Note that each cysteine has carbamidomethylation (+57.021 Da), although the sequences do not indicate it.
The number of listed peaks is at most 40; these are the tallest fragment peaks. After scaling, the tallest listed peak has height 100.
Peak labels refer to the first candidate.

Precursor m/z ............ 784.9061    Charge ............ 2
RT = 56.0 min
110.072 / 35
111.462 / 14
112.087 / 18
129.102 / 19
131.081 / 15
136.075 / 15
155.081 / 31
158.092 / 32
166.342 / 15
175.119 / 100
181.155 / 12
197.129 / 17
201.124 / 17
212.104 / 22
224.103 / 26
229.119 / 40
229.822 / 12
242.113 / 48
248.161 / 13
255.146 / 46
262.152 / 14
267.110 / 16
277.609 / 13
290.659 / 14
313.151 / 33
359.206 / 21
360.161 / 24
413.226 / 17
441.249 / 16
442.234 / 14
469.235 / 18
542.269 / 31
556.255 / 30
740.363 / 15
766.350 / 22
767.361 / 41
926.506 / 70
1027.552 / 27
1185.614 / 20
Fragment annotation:
175.119 → y1
926.506 → y10
242.113 → b3
313.151 → b4
158.092 → y1-17
155.081 → b2
1027.552 → y11
224.103 → b3-18
1185.614 → y13
112.087 → Imm-R-17
197.129 → int(PV)
441.249 → y4-17
740.363 → b9
262.152 → y2
Assignment: PGSAAGTTPASAAAPVSR
Conf.: 0.99
Precursor mass error: +1.4 ppm
Source protein: EF-hand domain-containing protein (CHLRE_02g141700v5, A0A2K3E450)
Location: 161-178
Protein's organism: Chlamydomonas reinhardtii
Order not fixed by the main ion series: P1-G2, G6-T7, A10-V16

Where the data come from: Species sampled: Chlamydomonas reinhardtii. Recorded for this sample: strain: M32; genotype: wild type; material: isolated cilia. Proteins were subjected to digestion with trypsin. Acquisition: HCD on Q Exactive HF.